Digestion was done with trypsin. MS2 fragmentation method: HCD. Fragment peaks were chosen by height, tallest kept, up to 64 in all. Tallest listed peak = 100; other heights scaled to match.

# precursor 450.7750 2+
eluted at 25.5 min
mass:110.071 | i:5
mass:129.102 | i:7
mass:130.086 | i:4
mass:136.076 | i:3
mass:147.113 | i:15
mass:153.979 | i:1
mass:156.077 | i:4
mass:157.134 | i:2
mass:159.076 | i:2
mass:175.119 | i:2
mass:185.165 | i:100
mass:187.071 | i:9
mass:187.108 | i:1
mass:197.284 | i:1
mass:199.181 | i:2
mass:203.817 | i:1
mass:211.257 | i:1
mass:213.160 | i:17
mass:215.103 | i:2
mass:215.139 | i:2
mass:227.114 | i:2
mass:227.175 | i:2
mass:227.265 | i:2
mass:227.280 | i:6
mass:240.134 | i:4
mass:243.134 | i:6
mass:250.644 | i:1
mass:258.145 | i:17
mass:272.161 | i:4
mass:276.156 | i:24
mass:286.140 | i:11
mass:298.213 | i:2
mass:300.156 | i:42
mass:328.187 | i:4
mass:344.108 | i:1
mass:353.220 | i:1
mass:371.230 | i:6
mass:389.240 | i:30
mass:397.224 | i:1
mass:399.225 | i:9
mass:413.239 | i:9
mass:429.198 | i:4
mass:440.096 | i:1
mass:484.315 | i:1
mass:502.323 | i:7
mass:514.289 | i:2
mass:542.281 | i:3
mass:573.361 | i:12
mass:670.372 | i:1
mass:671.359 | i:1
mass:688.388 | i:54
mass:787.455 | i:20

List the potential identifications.
LVDAIIEK - 0.99

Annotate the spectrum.
mz,ion
129.102,y1-H2O
130.086,y1-NH3
147.113,y1
159.076,int DA-CO
185.165,a2
187.071,int DA
187.108,int VD-CO
199.181,int II-CO
213.160,b2
215.103,int VD
215.139,int IE-CO
227.175,int II
243.134,int IE
258.145,y2-H2O
276.156,y2
286.140,int VDA
298.213,int AII
300.156,int DAI
328.187,b3
371.230,y3-H2O
389.240,y3
399.225,b4
413.239,int DAII
484.315,y4-H2O
502.323,y4
573.361,y5
670.372,y6-H2O
671.359,y6-NH3
688.388,y6
787.455,y7

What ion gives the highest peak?
For m/z 185.165, the assignment is a2: the first 2 residues (LV), charge 1+, minus CO.